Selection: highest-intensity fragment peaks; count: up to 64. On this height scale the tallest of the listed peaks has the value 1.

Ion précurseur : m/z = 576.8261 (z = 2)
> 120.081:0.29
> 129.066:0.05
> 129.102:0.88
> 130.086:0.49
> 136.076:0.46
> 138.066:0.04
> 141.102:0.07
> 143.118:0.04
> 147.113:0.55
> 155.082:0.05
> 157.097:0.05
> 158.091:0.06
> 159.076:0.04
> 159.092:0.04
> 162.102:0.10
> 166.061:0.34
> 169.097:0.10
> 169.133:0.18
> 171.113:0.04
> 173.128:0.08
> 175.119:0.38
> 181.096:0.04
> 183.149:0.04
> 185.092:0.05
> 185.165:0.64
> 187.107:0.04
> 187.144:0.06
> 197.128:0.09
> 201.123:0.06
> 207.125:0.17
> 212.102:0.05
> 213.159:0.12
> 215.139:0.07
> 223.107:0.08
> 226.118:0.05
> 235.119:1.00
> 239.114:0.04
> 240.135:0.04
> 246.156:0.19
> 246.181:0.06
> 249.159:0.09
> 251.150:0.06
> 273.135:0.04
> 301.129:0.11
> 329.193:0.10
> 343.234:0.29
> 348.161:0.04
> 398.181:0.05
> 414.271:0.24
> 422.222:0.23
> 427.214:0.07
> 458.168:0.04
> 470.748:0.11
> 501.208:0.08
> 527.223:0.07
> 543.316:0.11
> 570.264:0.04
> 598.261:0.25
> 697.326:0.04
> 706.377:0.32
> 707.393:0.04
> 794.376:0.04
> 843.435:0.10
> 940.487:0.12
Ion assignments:
147.113,y1 +K
246.181,y2 +V
343.234,y3 +P
414.271,y4 +A
543.316,y5 +E
706.377,y6 +Y
843.435,y7 +H
422.222,y7²⁺
940.487,y8 +P
470.748,y8²⁺
213.159,b2 +LV
129.102,y1-H2O
130.086,y1-NH3
185.165,a2
398.181,internal-PHY
501.208,internal-HYEA
527.223,internal-PHYE
598.261,internal-PHYEA
136.076,imm. Y
Best candidate: LVPHYEAPVK, 99%
Elemental formula: C55H85N13O14
Theoretical neutral mass: 1151.6339 Da
Bond coverage: 8 of 9
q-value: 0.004
Observed mass: 1151.638 Da
Order taken from the database: L1-V2

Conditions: Sample conditions: organism: wastewater treatment plant microbial community; extract: total protein, tryptic peptides. Digested with trypsin. Spectra from Q Exactive Plus, fragmentation method HCD.